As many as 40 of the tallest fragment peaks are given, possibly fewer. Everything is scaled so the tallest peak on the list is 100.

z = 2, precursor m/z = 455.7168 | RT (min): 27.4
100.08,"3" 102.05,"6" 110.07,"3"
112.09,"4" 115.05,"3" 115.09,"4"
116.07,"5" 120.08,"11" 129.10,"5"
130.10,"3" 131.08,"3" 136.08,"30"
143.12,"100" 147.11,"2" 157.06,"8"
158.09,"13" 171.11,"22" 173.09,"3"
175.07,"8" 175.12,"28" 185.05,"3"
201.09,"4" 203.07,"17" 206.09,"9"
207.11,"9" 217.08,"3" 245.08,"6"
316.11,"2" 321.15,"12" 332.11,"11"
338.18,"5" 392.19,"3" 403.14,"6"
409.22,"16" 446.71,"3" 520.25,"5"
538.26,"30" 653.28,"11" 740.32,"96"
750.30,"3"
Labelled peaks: 102.05: imm. E; 112.09: imm. R-NH3; 136.08: imm. Y; 143.12: a2; 158.09: y1-NH3; 171.11: b2; 173.09: internal EA-CO; 175.07: internal SD-CO; 175.12: y1; 185.05: internal SD-H2O; 201.09: internal EA; 203.07: internal SD; 217.08: internal DE-CO; 245.08: internal DE; 316.11: internal DEA; 321.15: y2-NH3; 332.11: internal SDE; 338.18: y2; 392.19: y3-NH3; 403.14: internal SDEA; 409.22: y3; 446.71: precursor-H2O++; 520.25: y4-H2O; 538.26: y4; 653.28: y5; 740.32: y6
Suggested sequence: AVSDEAYR
Estimated probability: 99%
Modifications: none | Calculated monoisotopic mass: 909.4192 Da | Bond coverage: 6 of 7 | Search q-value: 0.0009 | Precursor neutral mass: 909.419 Da | Peptide ends: one end was not made by the enzyme

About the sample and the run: The sample material stems from Brugia malayi. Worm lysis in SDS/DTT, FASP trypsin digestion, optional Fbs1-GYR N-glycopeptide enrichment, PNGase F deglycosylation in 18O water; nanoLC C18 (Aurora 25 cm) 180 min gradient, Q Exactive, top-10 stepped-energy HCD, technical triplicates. The sample: material: microfilariae; time: microfilariae; treatment: PNGase F deglycosylation in 18O water; extract: total tryptic peptides (no enrichment). Proteolysis: trypsin. Tandem mass spectra were obtained on Q Exactive by means of HCD fragmentation.